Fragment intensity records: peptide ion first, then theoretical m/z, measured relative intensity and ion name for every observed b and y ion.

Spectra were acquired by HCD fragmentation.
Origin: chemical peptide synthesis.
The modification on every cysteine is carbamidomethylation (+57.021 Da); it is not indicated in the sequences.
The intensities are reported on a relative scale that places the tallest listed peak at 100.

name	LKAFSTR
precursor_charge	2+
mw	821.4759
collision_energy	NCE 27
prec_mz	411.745
Product m/z,height %,Annotation
581.30,100.00,y5
355.20,26.00,y6++
510.27,17.00,y4
242.19,10.00,b2
709.40,6.00,y6
363.20,4.00,y3
313.22,3.00,b3
175.12,2.00,y1
//

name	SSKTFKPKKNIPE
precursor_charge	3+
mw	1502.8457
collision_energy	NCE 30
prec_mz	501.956
Product m/z,height %,Annotation
245.11,100.00,y2
630.38,58.98,b11++
601.35,22.00,y10++
665.40,17.00,y11++
413.25,14.00,y7++
825.48,8.00,y7
175.07,6.00,b2
679.38,6.00,b6
573.84,5.00,b10++
303.17,4.00,b3
404.21,4.00,b4
550.83,4.00,y9++
551.28,4.00,b5
708.91,4.00,y12++
340.19,3.00,b6++
477.29,3.00,y8++
148.06,2.00,y1
358.20,2.00,y3
600.34,2.00,y5
678.90,2.00,b12++
452.77,1.00,b8++
516.81,1.00,b9++
728.43,1.00,y6
//

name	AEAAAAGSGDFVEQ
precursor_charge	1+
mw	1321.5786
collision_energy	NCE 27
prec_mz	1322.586
Product m/z,height %,Annotation
838.36,100.00,y8
948.41,89.01,b11
1047.47,85.99,b12
801.34,68.99,b10
909.39,68.99,y9
485.24,52.00,b6
1176.52,50.98,b13
414.20,40.99,b5
980.43,35.01,y10
629.29,31.01,b8
781.34,28.00,y7
542.26,25.00,b7
276.12,20.00,y2
343.16,20.00,b4
694.30,18.01,y6
1051.47,16.00,y11
272.12,14.00,b3
375.19,13.00,y3
522.26,12.00,y4
1122.51,12.00,y12
686.31,9.00,b9
147.08,6.00,y1
637.28,3.00,y5
//

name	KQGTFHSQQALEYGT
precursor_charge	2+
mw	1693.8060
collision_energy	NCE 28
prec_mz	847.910
Product m/z,height %,Annotation
678.34,100.00,b12++
557.28,58.01,b10++
613.82,50.98,b11++
759.87,38.99,b13++
788.38,21.00,b14++
1226.63,18.01,b11
340.15,16.00,y3
521.76,16.00,b9++
1113.54,15.00,b10
699.36,13.00,b6
1355.67,13.00,b12
1042.51,11.00,b9
914.45,9.00,b8
786.39,6.00,b7
177.09,5.00,y2
469.19,5.00,y4
562.30,4.00,b5
120.07,3.00,y1
582.28,3.00,y5
1133.52,3.00,y10
257.16,2.00,b2
457.73,2.00,b8++
//

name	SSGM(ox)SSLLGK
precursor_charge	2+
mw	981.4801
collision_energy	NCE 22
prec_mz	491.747
Product m/z,height %,Annotation
204.13,100.00,y2
175.07,84.38,b2
404.72,81.25,y8++
808.42,75.00,y8
448.23,68.75,y9++
604.37,46.88,y6
317.22,28.12,y3
379.13,28.12,b4
376.20,15.62,y7++
517.33,15.62,y5
751.40,15.62,y7
779.36,12.50,b8
147.11,9.38,y1
232.09,9.38,b3
430.30,9.38,y4
466.16,6.25,b5
666.28,6.25,b7
895.46,3.12,y9
//

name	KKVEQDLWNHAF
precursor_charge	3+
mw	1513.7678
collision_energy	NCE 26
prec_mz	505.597
Product m/z,height %,Annotation
674.30,100.00,y5
364.70,63.48,b6++
488.23,60.30,y4
166.09,39.67,y1
421.24,34.91,b7++
374.18,33.33,y3
728.39,23.80,b6
337.66,22.22,y5++
237.12,20.63,y2
394.20,17.46,y6++
787.39,15.87,y6
129.10,14.28,b2++
639.83,11.11,b10++
514.28,9.52,b8++
841.48,9.52,b7
902.42,9.52,y7
613.37,7.93,b5
307.19,6.35,b5++
485.31,6.35,b4
257.20,4.76,b2
356.27,4.76,b3
571.30,4.76,b9++
693.84,4.76,y11++
243.16,1.59,b4++
515.74,1.59,y8++
//

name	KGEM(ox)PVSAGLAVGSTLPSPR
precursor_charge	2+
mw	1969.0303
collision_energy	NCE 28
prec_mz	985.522
Product m/z,height %,Annotation
986.50,100.00,b10
456.26,66.65,y4
814.44,66.65,y8
1154.65,66.65,y12
1312.72,66.65,y14
1508.84,66.65,y16
//

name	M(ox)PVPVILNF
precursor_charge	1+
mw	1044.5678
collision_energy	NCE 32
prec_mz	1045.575
Product m/z,height %,Annotation
344.16,100.00,b3
245.10,42.99,b2
702.42,33.01,y6
540.29,18.01,b5
280.13,10.00,y2
653.37,10.00,b6
441.22,7.00,b4
766.45,3.00,b7
393.21,2.00,y3
801.49,1.00,y7
//

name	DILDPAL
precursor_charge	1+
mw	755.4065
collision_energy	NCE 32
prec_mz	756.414
Product m/z,height %,Annotation
300.19,100.00,y3
229.12,37.01,b2
415.22,15.00,y4
203.14,7.00,y2
342.20,7.00,b3
457.23,7.00,b4
625.32,2.00,b6
//

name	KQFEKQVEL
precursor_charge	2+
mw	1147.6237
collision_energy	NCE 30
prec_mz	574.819
Product m/z,height %,Annotation
509.27,100.00,b8++
892.48,90.38,y7
888.49,86.53,b7
533.27,76.90,b4
444.75,59.62,b7++
661.37,53.85,b5
789.43,42.30,b6
1020.54,36.53,y8
257.16,30.77,b2
616.37,30.77,y5
395.22,28.85,b6++
404.23,26.92,b3
132.10,25.00,y1
261.14,23.08,y2
745.41,19.23,y6
1017.54,15.39,b8
488.27,13.46,y4
360.21,11.54,y3
331.19,1.92,b5++
510.77,1.92,y8++
//